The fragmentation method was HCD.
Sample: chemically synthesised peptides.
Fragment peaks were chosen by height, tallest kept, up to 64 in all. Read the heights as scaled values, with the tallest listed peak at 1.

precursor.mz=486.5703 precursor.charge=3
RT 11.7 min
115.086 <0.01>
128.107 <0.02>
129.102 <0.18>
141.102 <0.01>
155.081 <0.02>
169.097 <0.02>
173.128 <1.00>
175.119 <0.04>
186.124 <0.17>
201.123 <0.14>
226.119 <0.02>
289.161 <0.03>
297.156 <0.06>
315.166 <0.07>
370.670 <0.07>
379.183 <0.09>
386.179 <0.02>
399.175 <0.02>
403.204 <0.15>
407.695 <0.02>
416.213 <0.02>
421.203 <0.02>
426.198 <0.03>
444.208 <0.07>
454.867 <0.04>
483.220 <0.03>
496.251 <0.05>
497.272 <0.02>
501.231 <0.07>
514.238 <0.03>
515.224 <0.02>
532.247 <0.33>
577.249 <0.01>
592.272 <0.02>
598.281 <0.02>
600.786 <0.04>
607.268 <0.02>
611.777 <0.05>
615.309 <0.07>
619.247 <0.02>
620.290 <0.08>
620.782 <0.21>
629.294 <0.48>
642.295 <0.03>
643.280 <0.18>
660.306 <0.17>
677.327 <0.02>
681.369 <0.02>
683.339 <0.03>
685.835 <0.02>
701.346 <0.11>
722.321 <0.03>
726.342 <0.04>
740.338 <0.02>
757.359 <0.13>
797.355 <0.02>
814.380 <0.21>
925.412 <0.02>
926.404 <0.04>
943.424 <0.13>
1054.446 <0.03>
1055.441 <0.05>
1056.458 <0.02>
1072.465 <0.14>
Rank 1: SLGKEEGPQENNR
Est. probability: 0.99
Elemental formula: C58H96N20O24
Fragment matches:
  175.12 y1
  289.16 y2
  403.20 y3
  532.25 y4
  660.31 y5
  757.36 y6
  379.18 y6^2+
  814.38 y7
  407.70 y7^2+
  943.42 y8
  1072.47 y9
  600.79 y10^2+
  629.29 y11^2+
  685.84 y12^2+
  201.12 b2
  701.35 b7
  642.30 b12^2+
  386.18 y3-NH3
  514.24 y4-H2O
  515.22 y4-NH3
  643.28 y5-NH3
  740.34 y6-NH3
  370.67 y6-NH3^2+
  797.36 y7-NH3
  925.41 y8-H2O
  926.40 y8-NH3
  1054.45 y9-H2O
  1055.44 y9-NH3
  592.27 y10-NH3^2+
  620.29 y11-H2O^2+
  620.78 y11-NH3^2+
  677.33 y12-NH3^2+
  497.27 b5-H2O
  683.34 b7-H2O
  173.13 a2
  155.08 int(GP)
  186.12 int(GK)
  226.12 int(PQ)
  297.16 int(GKE-H2O)
  315.17 int(GKE)
  444.21 int(GKEE)